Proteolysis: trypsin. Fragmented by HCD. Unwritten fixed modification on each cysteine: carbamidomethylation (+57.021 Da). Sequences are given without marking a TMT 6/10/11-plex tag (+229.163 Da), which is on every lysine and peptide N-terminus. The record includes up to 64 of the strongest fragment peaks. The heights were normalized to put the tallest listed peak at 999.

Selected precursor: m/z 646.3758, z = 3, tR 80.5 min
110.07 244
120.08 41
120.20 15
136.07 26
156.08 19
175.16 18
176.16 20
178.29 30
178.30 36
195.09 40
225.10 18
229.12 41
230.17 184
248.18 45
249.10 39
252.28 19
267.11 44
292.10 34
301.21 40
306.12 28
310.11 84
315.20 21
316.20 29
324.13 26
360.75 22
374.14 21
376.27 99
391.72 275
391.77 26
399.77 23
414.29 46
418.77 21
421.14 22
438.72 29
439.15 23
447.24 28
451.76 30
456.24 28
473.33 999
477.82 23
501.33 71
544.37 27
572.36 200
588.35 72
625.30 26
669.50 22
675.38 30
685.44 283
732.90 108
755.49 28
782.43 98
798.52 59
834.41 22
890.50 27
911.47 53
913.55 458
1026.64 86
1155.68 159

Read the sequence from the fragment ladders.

The precursor ion (m/z 646.3758, charge 3+) has a neutral mass of 1936.106 Da.

y series (read from the C-terminus; start 19.018, water plus a proton):
y1 376.27: +357.25 = K(+229.16)
y2 473.33: +97.06 = P
y3 588.35: +115.02 = D
y5 782.43: +194.08 = possibly G + H (order not shown)
y6 911.47: +129.04 = E
Step from the final y ion to the whole peptide (MH+): 1025.64 = an unread stretch

The b ladder begins at 1.007 (a proton) and is read from the N-terminus:
b1 301.21: +300.20 = A with the terminal +229.16
b2 414.29: +113.08 = L/I
b3 501.33: +87.04 = S
b4 572.36: +71.03 = A
b5 685.44: +113.08 = L/I
b6 798.52: +113.08 = L/I
b7 913.55: +115.03 = D
b8 1026.64: +113.09 = L/I
b9 1155.68: +129.04 = E

The steps fix ALSALLDLE[194.08 Da]DPK, where a mass stands for residues that they leave open. L stands for leucine or isoleucine, which have the same mass.

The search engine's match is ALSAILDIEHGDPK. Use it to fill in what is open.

The gap of 194.08 is HG, calculated 194.080.
Whole peptide: calculated 1936.104 Da, measured 1936.106.

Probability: 99%
Peaks accounted for:
mz,ion
110.07,H immonium
195.09,internal HG
229.12,internal LD
230.17,intact tag
249.10,internal EH-H2O
267.11,internal EH
301.21,b1
306.12,internal EHG-H2O
310.11,internal HGD
324.13,internal EHG
376.27,y1
391.72,y5^2+
414.29,b2
439.15,internal EHGD
447.24,y6-H2O^2+
456.24,y6^2+
473.33,y2
501.33,b3
544.37,a4
572.36,b4
588.35,y3
675.38,b11^2+
685.44,b5
732.90,b12^2+
782.43,y5
798.52,b6
911.47,y6
913.55,b7
1026.64,b8
1155.68,b9